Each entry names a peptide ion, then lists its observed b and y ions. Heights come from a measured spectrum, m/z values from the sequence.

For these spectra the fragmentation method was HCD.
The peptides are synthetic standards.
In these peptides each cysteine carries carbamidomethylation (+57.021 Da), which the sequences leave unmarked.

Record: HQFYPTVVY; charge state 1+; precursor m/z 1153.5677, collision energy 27
266.125	400	b2
413.193	360	b3
576.257	999	b4
578.318	240	y5
673.309	40	b5
741.382	150	y6
774.357	80	b6
873.425	350	b7
888.450	30	y7
972.494	420	b8
1016.509	20	y8

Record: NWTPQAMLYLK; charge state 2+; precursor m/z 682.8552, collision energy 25
147.113	60	y1
260.197	20	y2
301.130	569	b2
402.177	220	b3
423.260	20	y3
482.270	150	y8++
532.794	90	y9++
738.422	20	y6
866.480	20	y7
963.533	999	y8
1064.581	509	y9

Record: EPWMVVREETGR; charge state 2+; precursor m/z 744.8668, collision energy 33
175.119	70	y1
227.103	20	b2
232.140	20	y2
333.188	140	y3
413.182	10	b3
462.231	50	y4
514.255	10	b8++
538.779	10	y9++
544.222	10	b4
591.273	50	y5
631.819	50	y10++
643.291	10	b5
680.346	999	y11++
846.443	10	y7
898.460	10	b7
945.511	20	y8
1027.503	30	b8
1076.552	20	y9
1156.546	50	b9
1314.615	30	b11